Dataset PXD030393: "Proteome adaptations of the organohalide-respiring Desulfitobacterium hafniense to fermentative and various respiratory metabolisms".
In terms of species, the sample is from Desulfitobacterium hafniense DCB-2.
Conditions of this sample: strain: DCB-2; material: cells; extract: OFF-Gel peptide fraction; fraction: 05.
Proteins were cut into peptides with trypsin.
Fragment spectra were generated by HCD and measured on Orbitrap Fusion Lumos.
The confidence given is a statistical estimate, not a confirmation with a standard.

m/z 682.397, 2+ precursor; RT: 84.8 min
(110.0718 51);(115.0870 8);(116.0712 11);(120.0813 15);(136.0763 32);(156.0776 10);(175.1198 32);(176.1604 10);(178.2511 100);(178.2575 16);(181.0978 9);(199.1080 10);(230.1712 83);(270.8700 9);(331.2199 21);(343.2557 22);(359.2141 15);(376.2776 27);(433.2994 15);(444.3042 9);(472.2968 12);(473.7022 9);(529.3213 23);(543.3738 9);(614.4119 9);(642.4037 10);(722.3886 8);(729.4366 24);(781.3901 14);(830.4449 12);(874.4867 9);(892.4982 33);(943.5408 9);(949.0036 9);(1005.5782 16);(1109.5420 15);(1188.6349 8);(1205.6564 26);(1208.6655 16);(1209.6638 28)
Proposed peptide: [TMT6plex]-ELGISYPTVR (0.99)
Calculated monoisotopic mass: 1362.7710 Da
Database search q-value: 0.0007
Neutral mass: 1362.779 Da
Order not fixed by the main ion series: P7-V9
Peak annotations: 136.0763 [imm. Y]; 175.1198 [y1]; 230.1712 [cleaved tag]; 331.2199 [a1]; 359.2141 [b1]; 444.3042 [a2]; 472.2968 [b2]; 529.3213 [b3]; 614.4119 [a4]; 642.4037 [b4]; 722.3886 [y6]; 729.4366 [b5]; 874.4867 [b6-H2O]; 892.4982 [b6]; 1005.5782 [y9]